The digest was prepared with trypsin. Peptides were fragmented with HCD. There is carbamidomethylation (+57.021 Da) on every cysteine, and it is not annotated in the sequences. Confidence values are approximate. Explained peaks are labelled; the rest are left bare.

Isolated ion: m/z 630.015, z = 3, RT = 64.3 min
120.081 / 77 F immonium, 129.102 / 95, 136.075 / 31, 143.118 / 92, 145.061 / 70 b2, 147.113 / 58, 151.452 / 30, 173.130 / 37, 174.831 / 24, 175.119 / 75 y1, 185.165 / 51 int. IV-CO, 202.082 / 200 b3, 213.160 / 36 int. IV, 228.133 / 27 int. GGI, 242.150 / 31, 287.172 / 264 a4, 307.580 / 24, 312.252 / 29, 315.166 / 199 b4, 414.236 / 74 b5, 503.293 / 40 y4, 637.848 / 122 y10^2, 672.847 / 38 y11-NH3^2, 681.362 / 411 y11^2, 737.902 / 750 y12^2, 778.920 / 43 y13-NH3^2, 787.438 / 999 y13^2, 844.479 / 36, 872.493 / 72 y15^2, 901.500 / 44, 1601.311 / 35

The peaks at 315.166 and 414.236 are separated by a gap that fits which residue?
The residue mass of valine (V) is 99.068, which matches the gap of 99.070.

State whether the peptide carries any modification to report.
No, there is none to report.

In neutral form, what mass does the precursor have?
Multiplying (m/z − 1.00728) by 3 gives a neutral mass of 1887.023 Da.

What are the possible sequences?
SGGIVISPFRLEELTNR - confident, 99%

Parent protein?
Coiled-coil domain-containing protein 6 (CCDC6, Q16204, Homo sapiens), residues 46 to 62 (not unique: other genes encoding it, 1).

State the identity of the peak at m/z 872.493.
m/z 872.493 is due to y15^2, that is, the last 15 residues (GIVISPFRLEELTNR), charge 2+.

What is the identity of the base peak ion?
Identity of m/z 787.438: y13^2 - the last 13 residues (VISPFRLEELTNR), charge 2+.

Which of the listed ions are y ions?
y1, y4, y10, y11, y12, y13 and y15.